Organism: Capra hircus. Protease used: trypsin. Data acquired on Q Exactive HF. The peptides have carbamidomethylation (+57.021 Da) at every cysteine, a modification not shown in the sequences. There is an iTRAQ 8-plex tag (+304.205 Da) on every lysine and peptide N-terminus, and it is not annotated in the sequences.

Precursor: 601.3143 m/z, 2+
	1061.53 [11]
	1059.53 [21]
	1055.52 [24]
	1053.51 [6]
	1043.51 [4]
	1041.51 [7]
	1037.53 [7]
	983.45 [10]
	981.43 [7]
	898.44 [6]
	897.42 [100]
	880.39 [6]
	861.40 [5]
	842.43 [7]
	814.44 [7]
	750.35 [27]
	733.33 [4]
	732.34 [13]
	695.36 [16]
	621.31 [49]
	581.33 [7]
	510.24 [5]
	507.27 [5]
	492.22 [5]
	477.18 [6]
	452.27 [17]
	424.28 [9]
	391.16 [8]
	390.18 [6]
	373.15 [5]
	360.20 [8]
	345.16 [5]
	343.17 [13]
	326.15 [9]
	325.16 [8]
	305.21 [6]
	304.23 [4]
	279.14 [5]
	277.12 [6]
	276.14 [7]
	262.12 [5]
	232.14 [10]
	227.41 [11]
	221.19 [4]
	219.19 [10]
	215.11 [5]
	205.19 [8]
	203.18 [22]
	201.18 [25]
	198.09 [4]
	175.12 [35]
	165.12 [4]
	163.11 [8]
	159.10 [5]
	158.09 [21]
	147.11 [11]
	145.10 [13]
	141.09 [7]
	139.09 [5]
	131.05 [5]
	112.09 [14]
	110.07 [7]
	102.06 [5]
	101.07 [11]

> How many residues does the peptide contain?
8 residues long.

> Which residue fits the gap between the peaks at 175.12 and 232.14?
The gap amounts to 57.02; the matching residue is glycine (G) at residue mass 57.02.

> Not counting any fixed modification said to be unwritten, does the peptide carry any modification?
Negative.

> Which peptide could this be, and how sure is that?
1) FEGGFQGR, high

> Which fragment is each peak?
101.07 is Q immonium | 102.06 is E immonium | 112.09 is R-NH3 immonium | 158.09 is y1-NH3 | 175.12 is y1 | 215.11 is y2-NH3 | 232.14 is y2 | 262.12 is internal GGF | 343.17 is y3-NH3 | 360.20 is y3 | 390.18 is internal GGFQ | 391.16 is internal EGGF | 424.28 is a1 | 507.27 is y4 | 581.33 is b2 | 621.31 is y6 | 695.36 is b4 | 732.34 is y7-H2O | 733.33 is y7-NH3 | 750.35 is y7 | 814.44 is a5 | 842.43 is b5

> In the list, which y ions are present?
y1, y2, y3, y4, y6 and y7.

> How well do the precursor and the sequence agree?
Taking 601.3170 as the calculated m/z, the error equals -4.5 ppm.